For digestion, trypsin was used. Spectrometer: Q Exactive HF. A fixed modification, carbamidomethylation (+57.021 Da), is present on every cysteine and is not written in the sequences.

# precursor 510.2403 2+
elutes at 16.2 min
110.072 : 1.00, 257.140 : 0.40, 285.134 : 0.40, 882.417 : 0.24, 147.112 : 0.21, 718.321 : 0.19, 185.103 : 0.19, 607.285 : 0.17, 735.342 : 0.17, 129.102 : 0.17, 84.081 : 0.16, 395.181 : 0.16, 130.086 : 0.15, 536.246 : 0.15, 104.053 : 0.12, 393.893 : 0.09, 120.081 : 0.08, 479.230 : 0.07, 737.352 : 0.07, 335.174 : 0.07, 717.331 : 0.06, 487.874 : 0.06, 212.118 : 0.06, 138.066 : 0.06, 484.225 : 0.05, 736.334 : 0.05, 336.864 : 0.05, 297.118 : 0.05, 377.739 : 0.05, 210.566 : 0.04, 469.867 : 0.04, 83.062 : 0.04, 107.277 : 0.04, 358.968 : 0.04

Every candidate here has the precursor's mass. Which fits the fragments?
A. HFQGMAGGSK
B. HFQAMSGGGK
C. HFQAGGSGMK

Option C, HFQAGGSGMK. Matched b and y ion counts: 5 for A, 7 for B and 9 for C.

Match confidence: 0.99
Fragment ions: 84.081 is immonium K-NH3, 104.053 is immonium M, 110.072 is immonium H, 120.081 is immonium F, 129.102 is y1-H2O, 130.086 is y1-NH3, 147.112 is y1, 257.140 is a2, 285.134 is b2, 335.174 is y3, 395.181 is b3-H2O, 479.230 is y5, 484.225 is b4, 536.246 is y6, 607.285 is y7, 717.331 is y8-H2O, 718.321 is y8-NH3, 735.342 is y8, 882.417 is y9